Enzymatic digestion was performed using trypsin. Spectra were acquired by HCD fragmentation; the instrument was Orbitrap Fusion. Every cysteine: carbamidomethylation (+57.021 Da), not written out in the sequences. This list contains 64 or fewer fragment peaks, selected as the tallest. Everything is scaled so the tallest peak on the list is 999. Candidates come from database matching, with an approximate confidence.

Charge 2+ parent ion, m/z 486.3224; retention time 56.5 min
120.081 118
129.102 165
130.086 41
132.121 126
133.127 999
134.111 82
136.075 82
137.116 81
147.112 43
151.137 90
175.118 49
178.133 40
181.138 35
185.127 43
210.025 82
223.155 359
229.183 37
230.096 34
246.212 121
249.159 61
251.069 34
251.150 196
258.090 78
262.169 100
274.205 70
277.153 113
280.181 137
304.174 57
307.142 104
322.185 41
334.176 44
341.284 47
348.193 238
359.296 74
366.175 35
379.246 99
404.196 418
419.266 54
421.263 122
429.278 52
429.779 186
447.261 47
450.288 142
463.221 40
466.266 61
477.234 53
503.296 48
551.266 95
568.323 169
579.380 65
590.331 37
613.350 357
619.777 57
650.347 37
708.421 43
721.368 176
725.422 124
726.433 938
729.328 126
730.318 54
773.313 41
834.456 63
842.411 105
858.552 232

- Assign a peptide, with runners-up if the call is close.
  - IK(+4.03)LYAVEK(+4.03) (0.99)

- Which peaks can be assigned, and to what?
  {"y1": 151.14, "y2": 280.18, "y3": 379.25, "y4": 450.29, "y5": 613.35, "y6": 726.43, "y7": 858.55, "y7^2+": 429.78, "b2": 246.21, "b3": 359.30, "y1-H2O": 133.13, "y1-NH3": 134.11, "y2-H2O": 262.17, "y6-H2O": 708.42, "y7-NH3^2+": 421.26, "b2-NH3": 229.18, "b3-H2O": 341.28, "internal YAV": 334.18, "internal LYA": 348.19, "internal LYAV": 447.26, "internal YAVE": 463.22, "imm Y": 136.08}

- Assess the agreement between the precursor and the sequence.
  We calculate m/z 486.3224, so the error is 0.0 ppm.

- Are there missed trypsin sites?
  None.

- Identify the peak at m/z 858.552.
  m/z 858.552 is assigned as y7, that is, the last 7 residues (KLYAVEK), charge 1+.

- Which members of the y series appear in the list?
  y1, y2, y3, y4, y5, y6 and y7.